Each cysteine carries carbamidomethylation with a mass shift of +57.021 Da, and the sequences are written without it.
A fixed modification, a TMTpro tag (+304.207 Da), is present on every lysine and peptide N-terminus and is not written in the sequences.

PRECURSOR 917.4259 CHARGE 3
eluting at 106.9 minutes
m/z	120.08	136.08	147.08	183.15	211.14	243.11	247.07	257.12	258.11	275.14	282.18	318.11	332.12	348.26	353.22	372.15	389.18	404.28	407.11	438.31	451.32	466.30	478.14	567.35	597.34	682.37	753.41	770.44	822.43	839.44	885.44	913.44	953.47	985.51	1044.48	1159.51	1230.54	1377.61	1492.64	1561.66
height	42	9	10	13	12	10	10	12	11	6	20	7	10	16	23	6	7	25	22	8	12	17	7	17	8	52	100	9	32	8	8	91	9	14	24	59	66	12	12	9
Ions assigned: 147.08 = y1 +Q, 275.14 = y2 +Q, 389.18 = y3 +N, 985.51 = y9, 404.28 = b1 +V, 567.35 = b2 +Y, 682.37 = b3 +D, 753.41 = b4 +A, 913.44 = b5 +C, 1044.48 = b6 +M, 1159.51 = b7 +D, 1230.54 = b8 +A, 1377.61 = b9 +F, 1492.64 = b10 +D, 257.12 = y2-H2O, 258.11 = y2-NH3, 372.15 = y3-NH3, 885.44 = a5, 183.15 = int. LP-CO, 211.14 = int. LP, 243.11 = int. NQ, 247.07 = int. MD, 282.18 = int. PLA, 318.11 = int. MDA, 353.22 = int. PLAA, 407.11 = int. CMD, 466.30 = int. PLAAL, 478.14 = int. DACM, 597.34 = int. PLAALM, 120.08 = immonium F, 136.08 = immonium Y
Sequence: VYDACMDAFDCLPLAALMNQQ
ID confidence: 99%
Modifications: only the fixed ones
Precursor error: +0.5 ppm
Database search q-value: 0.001
From protein: Protein phosphatase 3 catalytic subunit alpha (Ppp3ca, P63329)
Protein positions: 174-194
Taxon: Rattus norvegicus
Precursor neutral mass: 2749.256 Da
Cleavage: one end was not made by the enzyme

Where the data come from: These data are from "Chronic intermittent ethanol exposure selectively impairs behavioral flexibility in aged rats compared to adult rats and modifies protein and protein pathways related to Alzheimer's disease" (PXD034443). The sample was prepared from Rattus norvegicus. Experimental condition: material: hippocampus; time: aged (70 weeks old at start); tmt mix: ethanol gavage and water gavage rats; fraction: 17. For digestion, trypsin was used. Instrument for these spectra: Q Exactive HF.